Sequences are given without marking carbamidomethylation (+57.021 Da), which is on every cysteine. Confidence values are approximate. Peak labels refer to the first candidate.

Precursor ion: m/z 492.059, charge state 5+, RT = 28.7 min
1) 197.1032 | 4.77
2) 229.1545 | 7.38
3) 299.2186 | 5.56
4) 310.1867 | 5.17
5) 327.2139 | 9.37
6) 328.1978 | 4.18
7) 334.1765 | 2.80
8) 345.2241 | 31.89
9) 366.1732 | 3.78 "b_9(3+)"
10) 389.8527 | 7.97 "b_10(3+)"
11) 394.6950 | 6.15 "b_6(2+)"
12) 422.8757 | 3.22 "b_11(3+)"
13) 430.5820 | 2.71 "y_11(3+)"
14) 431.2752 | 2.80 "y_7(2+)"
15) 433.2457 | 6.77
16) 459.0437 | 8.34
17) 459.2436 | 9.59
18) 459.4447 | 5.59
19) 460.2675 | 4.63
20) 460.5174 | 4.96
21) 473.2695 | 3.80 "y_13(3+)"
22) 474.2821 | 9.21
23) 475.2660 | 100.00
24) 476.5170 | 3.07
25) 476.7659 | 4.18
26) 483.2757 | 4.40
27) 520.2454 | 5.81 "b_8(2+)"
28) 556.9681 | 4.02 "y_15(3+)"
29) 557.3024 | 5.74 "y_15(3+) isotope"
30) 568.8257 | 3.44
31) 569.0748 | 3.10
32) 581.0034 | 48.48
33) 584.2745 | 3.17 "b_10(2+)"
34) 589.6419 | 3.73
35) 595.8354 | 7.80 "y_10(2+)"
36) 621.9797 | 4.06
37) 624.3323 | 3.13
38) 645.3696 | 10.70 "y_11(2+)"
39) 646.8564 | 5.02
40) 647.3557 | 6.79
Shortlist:
* SIRCRDNHGAVAEEALRRAKF (confidence 0.90)
Formula: C102H170N38O31S; Explained intensity: 18%

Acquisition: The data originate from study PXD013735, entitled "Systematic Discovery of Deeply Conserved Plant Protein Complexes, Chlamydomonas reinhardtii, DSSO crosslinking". Organism: Chlamydomonas reinhardtii. Experimental condition: run type: fraction series; strain: UTEX 90; material: whole-cell native extract; treatment: DSSO crosslinking (0.5 mM, 1 hour); extract: size exclusion chromatography fraction of native extract; fraction: SEC fraction 15. Proteolysis: chymotrypsin. Note that the data were acquired on Orbitrap Fusion Lumos with CID fragmentation.